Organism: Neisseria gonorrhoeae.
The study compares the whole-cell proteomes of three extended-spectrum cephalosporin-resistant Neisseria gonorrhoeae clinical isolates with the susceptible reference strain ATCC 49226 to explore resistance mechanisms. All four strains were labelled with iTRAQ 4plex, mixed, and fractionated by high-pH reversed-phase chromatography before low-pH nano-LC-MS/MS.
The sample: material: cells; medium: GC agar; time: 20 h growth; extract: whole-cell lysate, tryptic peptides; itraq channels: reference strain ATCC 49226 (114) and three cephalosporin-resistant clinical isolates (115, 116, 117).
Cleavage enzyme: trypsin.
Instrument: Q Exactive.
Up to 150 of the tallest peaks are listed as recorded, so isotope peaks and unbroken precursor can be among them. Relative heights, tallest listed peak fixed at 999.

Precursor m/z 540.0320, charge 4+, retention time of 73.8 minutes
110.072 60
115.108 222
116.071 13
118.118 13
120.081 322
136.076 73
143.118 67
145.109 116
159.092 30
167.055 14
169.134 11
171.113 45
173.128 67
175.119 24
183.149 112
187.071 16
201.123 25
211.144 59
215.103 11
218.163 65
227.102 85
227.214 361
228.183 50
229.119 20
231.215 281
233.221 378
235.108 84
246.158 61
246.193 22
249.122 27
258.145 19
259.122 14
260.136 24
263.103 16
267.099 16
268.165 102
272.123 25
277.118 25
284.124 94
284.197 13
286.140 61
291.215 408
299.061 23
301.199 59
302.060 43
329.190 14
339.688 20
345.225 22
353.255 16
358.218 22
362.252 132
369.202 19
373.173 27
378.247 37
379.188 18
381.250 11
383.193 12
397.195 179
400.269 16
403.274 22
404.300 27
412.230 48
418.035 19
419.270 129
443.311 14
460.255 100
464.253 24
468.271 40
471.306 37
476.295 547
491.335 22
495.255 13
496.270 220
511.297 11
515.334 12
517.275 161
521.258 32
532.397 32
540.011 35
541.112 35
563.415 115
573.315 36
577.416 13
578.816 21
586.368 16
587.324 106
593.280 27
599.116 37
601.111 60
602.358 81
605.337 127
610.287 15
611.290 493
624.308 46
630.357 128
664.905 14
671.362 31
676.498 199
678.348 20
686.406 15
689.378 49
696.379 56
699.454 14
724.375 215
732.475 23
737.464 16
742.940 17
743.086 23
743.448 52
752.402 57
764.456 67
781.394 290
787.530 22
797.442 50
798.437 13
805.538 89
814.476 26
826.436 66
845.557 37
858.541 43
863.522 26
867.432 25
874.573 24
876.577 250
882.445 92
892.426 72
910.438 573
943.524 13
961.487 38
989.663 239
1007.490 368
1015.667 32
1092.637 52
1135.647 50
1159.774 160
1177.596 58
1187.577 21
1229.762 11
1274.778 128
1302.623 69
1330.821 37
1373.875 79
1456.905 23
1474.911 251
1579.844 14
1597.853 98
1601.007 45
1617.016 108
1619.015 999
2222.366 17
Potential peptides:
#1 (itraq4)-DHVDLGEPLGLDFEGGAK(itraq4) [99%]
Modifications: an iTRAQ 4-plex tag on the N-terminus and an iTRAQ 4-plex tag on K18 | Calculated mass: 2156.0993 Da | Matched intensity: 40% | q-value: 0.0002 | Source protein: Serine--tRNA ligase (serS, Q5F752) | Protein positions: 140-157 | Protein's organism: Neisseria gonorrhoeae | Observed mass: 2156.099 Da
Identified fragments:
910.438: b7
476.295: y4
611.290: b4
291.215: y1
1007.490: b8
120.081: immonium F
781.394: b6
115.108: reporter
724.375: b5
397.195: b2
362.252: y2
419.270: y3
605.337: y5
145.109: tag ion
587.324: y5-H2O
268.165: int. PLG
284.124: int. GEP
882.445: a7
892.426: b7-H2O
286.140: int. DLG
110.072: immonium H
1177.596: b10
752.402: y6
696.379: a5
468.271: a3
593.280: b4-H2O
867.432: y7
260.136: b1
345.225: y2-NH3
369.202: a2
379.188: b2-H2O
284.197: int. LGL
381.250: int. PLGL
Apparently also in the isolation window: (itraq4)-TVDGILAELK(itraq4)K(itraq4)/3 at m/z 540.34, with b3 460.255, b4 517.275, y2 563.415, b5 630.357, y3 676.498, y4 805.538, b7 814.476, y5 876.577, b8 943.524, y6 989.663